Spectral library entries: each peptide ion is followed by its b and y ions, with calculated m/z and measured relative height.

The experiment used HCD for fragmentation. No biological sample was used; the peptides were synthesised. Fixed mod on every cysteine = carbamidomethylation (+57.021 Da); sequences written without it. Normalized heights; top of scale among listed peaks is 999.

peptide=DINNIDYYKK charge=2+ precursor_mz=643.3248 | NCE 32
147.113 300 y1
229.118 509 b2
275.208 350 y2
343.161 280 b3
438.271 230 y3
457.204 360 b4
472.248 40 y7^2+
529.269 330 y8^2+
570.288 120 b5
585.811 140 y9^2+
601.334 460 y4
685.315 30 b6
716.361 759 y5
829.445 420 y6
848.378 40 b7
943.488 460 y7
1057.531 999 y8

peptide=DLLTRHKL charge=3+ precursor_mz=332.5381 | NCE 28
132.102 240 y1
229.118 100 b2
260.197 200 y2
277.182 40 y4^2+
327.706 679 y5^2+
368.709 60 b6^2+
384.248 999 y6^2+
397.256 60 y3
440.790 60 y7^2+
553.357 80 y4
654.405 500 y5

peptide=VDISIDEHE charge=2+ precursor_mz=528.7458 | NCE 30
215.103 390 b2
285.119 240 y2
414.162 120 y3
421.698 80 y7^2+
479.212 60 y8^2+
528.303 999 b5
529.189 170 y4
642.273 280 y5
729.305 699 y6
842.389 480 y7
957.416 320 y8

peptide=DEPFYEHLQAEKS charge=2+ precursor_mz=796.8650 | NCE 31
234.145 210 y2
245.077 190 b2
342.130 100 b3
363.187 50 y3
434.225 100 y4
489.198 50 b4
552.770 50 y9^2+
562.283 80 y5
626.304 60 y10^2+
652.261 20 b5
674.830 999 y11^2+
739.352 30 y12^2+
744.344 20 b12^2+
781.304 10 b6
812.426 140 y7
918.363 60 b7
941.469 140 y8
1031.447 50 b8
1104.532 210 y9
1159.505 60 b9
1230.543 50 b10
1251.600 100 y10
1348.653 120 y11
1359.585 90 b11

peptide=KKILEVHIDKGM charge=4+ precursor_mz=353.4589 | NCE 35
129.102 999 b2^2+
150.058 250 y1
207.080 130 y2
242.186 40 b4^2+
257.197 50 b2
267.143 20 y7^3+
282.147 40 y5^2+
335.175 180 y3
350.676 599 y6^2+
370.281 30 b3
400.210 160 y7^2+
424.771 10 b7^2+
428.244 20 y11^3+
450.202 310 y4
464.731 90 y8^2+
521.273 70 y9^2+
538.827 10 b9^2+
563.286 150 y5
577.816 10 y10^2+
612.408 10 b5
700.345 80 y6
799.413 20 y7
928.456 10 y8

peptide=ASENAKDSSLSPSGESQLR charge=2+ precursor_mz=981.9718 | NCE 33
159.076 30 b2
175.119 120 y1
288.119 30 b3
288.203 40 y2
402.162 150 b4
416.262 30 y3
473.199 280 b5
503.294 180 y4
601.294 60 b6
632.336 30 y5
689.358 110 y6
716.321 220 b7
745.876 160 y14^2+
776.390 70 y7
781.394 90 y15^2+
803.353 100 b8
838.416 100 y16^2+
873.442 999 y8
890.385 60 b9
894.916 30 b18^2+
902.937 70 y17^2+
946.453 50 y18^2+
960.474 739 y9
1003.469 80 b10
1073.559 240 y10
1090.501 110 b11
1160.591 230 y11
1247.623 400 y12
1362.650 500 y13
1460.650 10 b15
1490.745 120 y14
1561.782 20 y15

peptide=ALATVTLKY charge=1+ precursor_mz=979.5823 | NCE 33
185.128 636 b2
256.166 415 b3
310.176 999 y2
357.213 947 b4
423.260 311 y3
456.282 324 b5
524.308 636 y4
557.329 545 b6
623.376 156 y5
670.413 169 b7
724.424 91 y6
795.461 91 y7

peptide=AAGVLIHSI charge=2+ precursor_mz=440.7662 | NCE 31
110.071 310 immonium H
132.102 40 y1
143.081 509 b2
200.103 370 b3
219.134 60 y2
291.684 30 y5^2+
299.171 80 b4
341.218 100 y6^2+
356.193 999 y3
412.255 30 b5
469.277 250 y4
582.361 370 y5
681.429 60 y6
738.451 330 y7
809.488 70 y8

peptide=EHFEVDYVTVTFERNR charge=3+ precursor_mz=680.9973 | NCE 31
175.119 110 y1
223.135 40 y3^2+
267.109 460 b2
289.162 20 y2
414.177 150 b3
445.263 50 y3
511.773 50 y8^2+
543.220 30 b4
561.307 40 y9^2+
574.306 20 y4
642.288 20 b5
642.838 420 y10^2+
700.352 240 y11^2+
721.374 10 y5
749.886 320 y12^2+
814.407 480 y13^2+
822.422 40 y6
887.942 999 y14^2+
921.490 10 y7
1019.447 10 b8
1022.538 30 y8

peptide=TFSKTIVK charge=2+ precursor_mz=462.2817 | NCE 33
147.113 480 y1
246.181 210 y2
249.123 240 b2
336.155 30 b3
338.224 80 y6^2+
359.265 110 y3
411.758 310 y7^2+
460.313 220 y4
464.250 70 b4
565.298 90 b5
588.408 130 y5
675.440 999 y6
678.382 80 b6
777.451 30 b7
822.508 90 y7

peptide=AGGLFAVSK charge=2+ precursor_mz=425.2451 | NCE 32
129.066 490 b2
147.113 170 y1
186.087 340 b3
234.145 869 y2
276.163 40 y5^2+
299.171 80 b4
332.705 20 y6^2+
333.213 410 y3
404.250 470 y4
446.240 190 b5
551.319 999 y5
664.403 110 y6
721.424 320 y7
778.446 480 y8